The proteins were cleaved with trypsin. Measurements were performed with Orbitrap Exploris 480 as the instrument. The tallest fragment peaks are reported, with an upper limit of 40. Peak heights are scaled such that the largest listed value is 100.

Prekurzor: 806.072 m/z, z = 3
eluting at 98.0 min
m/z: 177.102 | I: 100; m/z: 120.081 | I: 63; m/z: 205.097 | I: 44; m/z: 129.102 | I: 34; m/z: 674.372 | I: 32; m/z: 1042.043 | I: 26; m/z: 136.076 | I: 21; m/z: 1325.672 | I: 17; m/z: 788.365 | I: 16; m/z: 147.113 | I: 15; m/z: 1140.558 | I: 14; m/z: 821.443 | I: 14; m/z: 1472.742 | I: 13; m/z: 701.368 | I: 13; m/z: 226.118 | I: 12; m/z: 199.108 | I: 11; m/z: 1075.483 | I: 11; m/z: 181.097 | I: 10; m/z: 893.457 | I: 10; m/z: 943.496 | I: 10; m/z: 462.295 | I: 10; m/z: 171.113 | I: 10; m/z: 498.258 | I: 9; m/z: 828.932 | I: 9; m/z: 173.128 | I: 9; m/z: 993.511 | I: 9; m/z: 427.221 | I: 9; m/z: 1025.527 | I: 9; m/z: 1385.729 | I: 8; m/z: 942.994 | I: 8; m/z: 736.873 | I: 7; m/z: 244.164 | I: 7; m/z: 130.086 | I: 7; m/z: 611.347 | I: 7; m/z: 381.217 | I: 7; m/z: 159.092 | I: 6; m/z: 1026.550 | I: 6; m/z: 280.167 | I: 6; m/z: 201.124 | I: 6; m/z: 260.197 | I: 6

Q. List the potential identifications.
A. GFEPTVEALFGKN[Deamidated]GFFPDTTLK
Reliability: 0.99

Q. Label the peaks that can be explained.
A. 120.08 is imm. F; 129.10 is y1-H2O; 130.09 is y1-NH3; 147.11 is y1; 171.11 is int. PT-CO; 173.13 is int. TV-CO; 177.10 is a2; 181.10 is int. PT-H2O; 199.11 is int. PT; 201.12 is int. TV; 205.10 is b2; 260.20 is y2; 427.22 is int. EPTV; 462.30 is y4; 498.26 is int. PTVEA; 674.37 is y6; 736.87 is y13(2+); 821.44 is y7; 828.93 is y15(2+); 893.46 is y16(2+); 942.99 is y17(2+); 943.50 is y17(2+)+i; 993.51 is y18(2+); 1025.53 is y9; 1042.04 is y19(2+); 1140.56 is y10; 1325.67 is y12; 1472.74 is y13